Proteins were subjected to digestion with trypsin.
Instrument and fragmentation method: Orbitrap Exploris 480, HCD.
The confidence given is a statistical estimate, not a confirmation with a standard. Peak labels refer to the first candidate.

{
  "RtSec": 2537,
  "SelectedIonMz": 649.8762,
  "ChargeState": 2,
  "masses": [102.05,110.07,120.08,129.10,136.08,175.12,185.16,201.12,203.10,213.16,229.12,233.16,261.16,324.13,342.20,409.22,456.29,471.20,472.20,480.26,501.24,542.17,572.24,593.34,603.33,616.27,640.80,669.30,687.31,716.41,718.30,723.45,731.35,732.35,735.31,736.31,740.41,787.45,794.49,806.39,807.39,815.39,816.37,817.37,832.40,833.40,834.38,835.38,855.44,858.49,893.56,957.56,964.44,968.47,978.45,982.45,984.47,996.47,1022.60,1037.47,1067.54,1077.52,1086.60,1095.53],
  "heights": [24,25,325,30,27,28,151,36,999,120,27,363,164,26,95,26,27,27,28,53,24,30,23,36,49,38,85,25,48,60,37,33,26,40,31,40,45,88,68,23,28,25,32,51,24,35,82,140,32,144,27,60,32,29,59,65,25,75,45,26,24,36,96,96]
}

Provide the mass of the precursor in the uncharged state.
1297.738 Da [(m/z − 1.00728) × 2].

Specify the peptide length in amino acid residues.
It contains 12 residues.

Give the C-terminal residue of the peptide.
Arginine, symbol R.

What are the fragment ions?
y(1) +R = 175.12, y(4) +API = 456.29, y(5) +M[Oxidation] = 603.33, y(6) +L = 716.41, y(7) +A = 787.45, y(8) +A = 858.49, y(9) +V = 957.56, y(10) +E = 1086.60, y(11)^2 +V = 593.34, b(2) +LV = 213.16, b(3) +E = 342.20, y(7)-CH4SO = 723.45, y(8)-CH4SO = 794.49, y(9)-CH4SO = 893.56, y(10)-CH4SO = 1022.60, a(2) = 185.16, Imm-E = 102.05

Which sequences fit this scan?
LVEVAALM[Oxidation]APIR
ID confidence: high

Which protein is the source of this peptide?
Acyl-CoA synthetase (FRZ02_29895, A0ABY3GRY7, Streptomyces albidoflavus), residues 238 to 249; the same sequence is also encoded elsewhere (other genes: 1).

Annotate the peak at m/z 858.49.
The peak at m/z 858.49 comes from y(8), that is, the last 8 residues (AALMAPIR), charge 1+.

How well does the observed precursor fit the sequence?
The m/z calculates to 649.8787, so the error is -3.8 ppm.

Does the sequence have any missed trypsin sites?
Missed cleavages: none.